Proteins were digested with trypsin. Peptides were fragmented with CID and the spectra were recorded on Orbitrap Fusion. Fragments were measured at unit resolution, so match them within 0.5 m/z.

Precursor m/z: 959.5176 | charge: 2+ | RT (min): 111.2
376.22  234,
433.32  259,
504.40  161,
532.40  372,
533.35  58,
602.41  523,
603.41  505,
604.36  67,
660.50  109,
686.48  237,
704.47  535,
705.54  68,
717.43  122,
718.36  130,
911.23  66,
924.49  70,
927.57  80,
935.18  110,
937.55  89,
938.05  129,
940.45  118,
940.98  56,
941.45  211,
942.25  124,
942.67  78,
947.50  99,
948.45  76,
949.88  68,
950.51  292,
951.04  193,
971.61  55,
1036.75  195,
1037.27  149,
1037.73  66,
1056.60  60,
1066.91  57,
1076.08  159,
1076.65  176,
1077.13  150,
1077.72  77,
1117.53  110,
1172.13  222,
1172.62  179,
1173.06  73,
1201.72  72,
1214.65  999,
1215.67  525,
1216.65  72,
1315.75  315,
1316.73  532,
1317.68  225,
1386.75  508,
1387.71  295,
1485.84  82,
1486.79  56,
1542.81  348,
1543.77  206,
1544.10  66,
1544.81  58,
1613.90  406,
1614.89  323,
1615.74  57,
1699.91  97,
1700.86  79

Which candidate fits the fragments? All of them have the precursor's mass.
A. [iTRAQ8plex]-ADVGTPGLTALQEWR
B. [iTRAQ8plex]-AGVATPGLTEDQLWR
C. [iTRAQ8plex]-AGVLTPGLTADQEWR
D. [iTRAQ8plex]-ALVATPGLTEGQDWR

Best fit: B
Per candidate, the matched b and y ions number 2 for A, 17 for B, 7 for C and 3 for D.

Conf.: 99%
Peak labels:
b1	376.22
b2	433.32
a3	504.40
b3	532.40
b3 13C	533.35
y4	602.41
b5-H2O	686.48
b5	704.47
b5 13C	705.54
y5	717.43
y7	947.50
y7 13C	948.45
precursor-H2O^2	950.51
b8	971.61
y9	1117.53
b10	1201.72
y10	1214.65
y10 13C	1215.67
y11	1315.75
b11	1316.73
b11 13C	1317.68
y12	1386.75
y12 13C	1387.71
y13	1485.84
y13 13C	1486.79
y14	1542.81
y14 13C	1543.77